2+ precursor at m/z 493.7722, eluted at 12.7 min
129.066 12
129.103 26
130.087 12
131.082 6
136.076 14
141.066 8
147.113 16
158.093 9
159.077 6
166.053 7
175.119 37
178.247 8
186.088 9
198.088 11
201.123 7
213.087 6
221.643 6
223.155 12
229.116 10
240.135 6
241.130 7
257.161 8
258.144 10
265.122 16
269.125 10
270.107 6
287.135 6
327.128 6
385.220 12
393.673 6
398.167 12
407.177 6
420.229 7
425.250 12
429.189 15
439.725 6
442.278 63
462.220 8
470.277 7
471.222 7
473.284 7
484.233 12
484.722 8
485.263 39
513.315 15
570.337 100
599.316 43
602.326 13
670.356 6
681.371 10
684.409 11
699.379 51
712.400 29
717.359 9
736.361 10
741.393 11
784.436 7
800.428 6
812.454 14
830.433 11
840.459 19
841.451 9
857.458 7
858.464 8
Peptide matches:
  RLDEVGAAR, probability 99%
Elemental formula: C40H71N15O14
Calculated mass: 985.5305 Da
Precursor error: -0.7 ppm
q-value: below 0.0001
Source protein: Probable glycine dehydrogenase (decarboxylating) subunit 2 (gcvPB, Q2RH49)
Protein's organism: Moorella thermoacetica
Measured neutral mass: 985.530 Da
Residues whose order the peaks leave open: V5-G6
Peak labels: y1-17 (158.093), y1 (175.119), b3 (385.220), y5 (473.284), parent-17^2+ (485.263), y6 (602.326), b6 (670.356), y7 (717.359), b7 (741.393), y8 (830.433)
Likely also present: AGGTEGAPAVR, 2+, precursor 493.26. Ions: b2 (129.066), b3 (186.088), b4 (287.135), y4 (442.278), y5 (513.315), y6 (570.337), y7 (699.379), y8 (800.428)

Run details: Source organism: Moorella thermoacetica ATCC 39073. The sample: strain: ATCC 39073. Peptides were generated by digestion with trypsin. Spectra from Orbitrap Fusion Lumos, fragmentation method HCD.